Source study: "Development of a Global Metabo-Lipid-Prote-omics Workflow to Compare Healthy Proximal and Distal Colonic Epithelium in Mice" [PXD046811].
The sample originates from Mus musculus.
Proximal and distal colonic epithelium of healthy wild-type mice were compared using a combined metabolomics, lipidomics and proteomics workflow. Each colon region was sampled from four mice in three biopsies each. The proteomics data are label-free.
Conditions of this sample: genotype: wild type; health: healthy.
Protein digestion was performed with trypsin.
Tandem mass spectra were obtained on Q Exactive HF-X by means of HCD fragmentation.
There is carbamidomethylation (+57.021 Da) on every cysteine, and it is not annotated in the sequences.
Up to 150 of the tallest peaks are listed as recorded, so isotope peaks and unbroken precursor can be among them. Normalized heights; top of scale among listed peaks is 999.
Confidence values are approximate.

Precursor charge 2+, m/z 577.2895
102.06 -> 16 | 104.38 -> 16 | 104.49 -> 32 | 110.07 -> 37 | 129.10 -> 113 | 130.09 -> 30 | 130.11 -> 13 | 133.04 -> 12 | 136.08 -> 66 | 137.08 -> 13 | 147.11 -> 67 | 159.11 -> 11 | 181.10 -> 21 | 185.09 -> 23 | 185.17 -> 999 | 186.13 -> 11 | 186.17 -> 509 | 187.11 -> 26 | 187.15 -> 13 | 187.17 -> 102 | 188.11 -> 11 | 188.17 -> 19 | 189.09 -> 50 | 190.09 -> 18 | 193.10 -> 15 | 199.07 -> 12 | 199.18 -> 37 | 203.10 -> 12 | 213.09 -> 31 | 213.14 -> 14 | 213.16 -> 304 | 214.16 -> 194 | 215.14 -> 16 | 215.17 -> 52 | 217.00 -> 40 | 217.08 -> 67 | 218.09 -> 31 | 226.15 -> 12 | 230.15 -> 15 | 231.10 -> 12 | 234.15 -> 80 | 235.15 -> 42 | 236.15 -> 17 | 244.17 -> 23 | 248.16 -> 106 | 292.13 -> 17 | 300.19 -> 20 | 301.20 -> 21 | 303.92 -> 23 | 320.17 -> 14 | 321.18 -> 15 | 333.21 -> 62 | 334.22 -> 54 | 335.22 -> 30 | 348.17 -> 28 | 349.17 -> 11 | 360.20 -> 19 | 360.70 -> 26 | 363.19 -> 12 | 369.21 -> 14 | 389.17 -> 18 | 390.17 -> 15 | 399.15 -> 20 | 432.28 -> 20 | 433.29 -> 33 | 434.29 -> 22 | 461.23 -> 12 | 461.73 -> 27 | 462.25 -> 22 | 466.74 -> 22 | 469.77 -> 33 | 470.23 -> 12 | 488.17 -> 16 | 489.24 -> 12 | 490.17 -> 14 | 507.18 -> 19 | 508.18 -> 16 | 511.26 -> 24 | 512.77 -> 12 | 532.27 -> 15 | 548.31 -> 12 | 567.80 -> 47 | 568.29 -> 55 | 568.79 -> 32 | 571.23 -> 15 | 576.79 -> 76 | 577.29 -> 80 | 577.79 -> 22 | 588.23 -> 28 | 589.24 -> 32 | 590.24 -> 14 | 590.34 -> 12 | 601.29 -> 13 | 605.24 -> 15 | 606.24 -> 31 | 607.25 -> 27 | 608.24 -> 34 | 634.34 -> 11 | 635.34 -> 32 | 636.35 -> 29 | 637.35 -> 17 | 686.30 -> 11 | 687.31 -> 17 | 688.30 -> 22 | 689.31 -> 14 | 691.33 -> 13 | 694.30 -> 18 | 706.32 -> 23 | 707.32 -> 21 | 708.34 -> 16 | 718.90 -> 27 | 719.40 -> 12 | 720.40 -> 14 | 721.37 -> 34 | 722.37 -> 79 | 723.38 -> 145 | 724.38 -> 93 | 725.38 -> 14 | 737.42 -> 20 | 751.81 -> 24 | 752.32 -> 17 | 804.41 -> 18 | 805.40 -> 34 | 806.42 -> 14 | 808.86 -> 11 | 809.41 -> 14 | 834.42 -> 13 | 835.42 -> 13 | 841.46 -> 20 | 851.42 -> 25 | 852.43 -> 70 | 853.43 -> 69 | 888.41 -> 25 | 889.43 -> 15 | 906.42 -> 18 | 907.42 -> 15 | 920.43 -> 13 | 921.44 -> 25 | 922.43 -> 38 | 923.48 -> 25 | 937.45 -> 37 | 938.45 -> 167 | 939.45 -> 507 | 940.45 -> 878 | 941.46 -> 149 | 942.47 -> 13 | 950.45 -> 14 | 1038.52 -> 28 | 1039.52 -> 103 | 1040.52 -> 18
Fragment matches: a1 = 102.06 | y1-H2O = 129.10 | y1-NH3 = 130.09 | y1-H2O isotope = 130.11 | y1 = 147.11 | a2 = 203.10 | b2-H2O = 213.09 | y2-H2O = 230.15 | b2 = 231.10 | y2 = 248.16 | y6-NH3^2+ = 360.70 | y3 = 363.19 | y6^2+ = 369.21 | b4-H2O = 399.15 | y4 = 462.25 | y9^2+ = 512.77 | precursor-H2O^2+ = 568.29 | precursor-H2O^2+ isotope = 568.79 | precursor^2+ = 577.29 | precursor^2+ isotope = 577.79 | y5 = 590.34 | y6-NH3 = 720.40 | y6 = 737.42 | y7-H2O = 834.42 | y7-NH3 = 835.42 | b8-H2O = 888.41 | b8 = 906.42 | b8 isotope = 907.42 | y8 = 923.48
Rank 1: ETADFKVDTK [0.90]
Mass error: -1.6 ppm
Matched intensity: 11%
Bonds covered: 8 of 9
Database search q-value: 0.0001
Protein: Filamin-B (Flnb, Q80X90)
Protein's organism: Mus musculus
Precursor neutral mass: 1152.564 Da
Residues the ladder does not order: A3-D4